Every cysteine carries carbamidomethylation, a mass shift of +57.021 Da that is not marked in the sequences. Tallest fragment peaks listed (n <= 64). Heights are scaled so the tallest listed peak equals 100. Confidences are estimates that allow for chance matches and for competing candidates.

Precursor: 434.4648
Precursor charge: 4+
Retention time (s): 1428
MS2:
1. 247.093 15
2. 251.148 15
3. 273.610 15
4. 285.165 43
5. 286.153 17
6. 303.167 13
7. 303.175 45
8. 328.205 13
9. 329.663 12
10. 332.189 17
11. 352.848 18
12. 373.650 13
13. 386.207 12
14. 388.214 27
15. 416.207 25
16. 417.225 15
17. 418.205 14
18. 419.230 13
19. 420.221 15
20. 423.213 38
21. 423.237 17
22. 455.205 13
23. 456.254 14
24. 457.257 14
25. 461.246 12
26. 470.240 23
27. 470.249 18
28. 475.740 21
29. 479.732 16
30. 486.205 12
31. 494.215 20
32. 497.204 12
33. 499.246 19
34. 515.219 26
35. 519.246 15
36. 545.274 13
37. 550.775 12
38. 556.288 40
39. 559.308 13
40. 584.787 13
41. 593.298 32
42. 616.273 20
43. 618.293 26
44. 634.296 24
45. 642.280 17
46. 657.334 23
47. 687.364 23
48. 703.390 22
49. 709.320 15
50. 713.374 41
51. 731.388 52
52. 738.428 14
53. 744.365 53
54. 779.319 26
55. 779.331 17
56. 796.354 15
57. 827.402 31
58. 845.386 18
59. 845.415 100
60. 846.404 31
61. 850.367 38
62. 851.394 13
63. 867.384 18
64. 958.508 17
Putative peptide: RGAMTTIHAYTNDQR (confidence 99%)
Elemental formula: C71H115N25O24S
Theoretical neutral mass: 1733.8268 Da
Mass error: +1.9 ppm
Intensity explained: 39%
Protein: glyceraldehyde-3-phosphate dehydrogenase (NAD(P)(+)) (phosphorylating) (NEF87_004364, A0ABY6HZS9)
Residues: 174-188
Measured neutral mass: 1733.830 Da
Assigned peaks:
ion	m/z
b7	731.388
y2	303.175
b3	285.165
b7-H2O	713.374
y7-NH3	850.367
b11-H2O 2+	593.298
a4	388.214
b6	618.293
y4-NH3	515.219
b4	416.207
a7	703.390
y8-NH3 2+	494.215
y5-NH3	616.273
b5-H2O	499.246
b9 2+	470.249
y7	867.384
y2-NH3	286.153
y6-NH3	779.331
y6	796.354
y3	418.205
b9-H2O 2+	461.246

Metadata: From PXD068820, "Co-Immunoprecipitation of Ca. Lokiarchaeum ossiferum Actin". Species of origin: Candidatus Lokiarchaeum ossiferum. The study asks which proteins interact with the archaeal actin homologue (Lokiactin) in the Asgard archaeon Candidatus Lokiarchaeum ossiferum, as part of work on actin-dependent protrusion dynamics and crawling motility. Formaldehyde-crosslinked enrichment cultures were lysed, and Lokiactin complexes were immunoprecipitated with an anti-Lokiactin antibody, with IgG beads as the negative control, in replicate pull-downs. Experimental condition: material: formaldehyde-crosslinked cell lysate; treatment: IgG beads (control); extract: immunoprecipitation, on-bead digest. Peptides were produced with trypsin as the protease. Data were collected on timsTOF HT.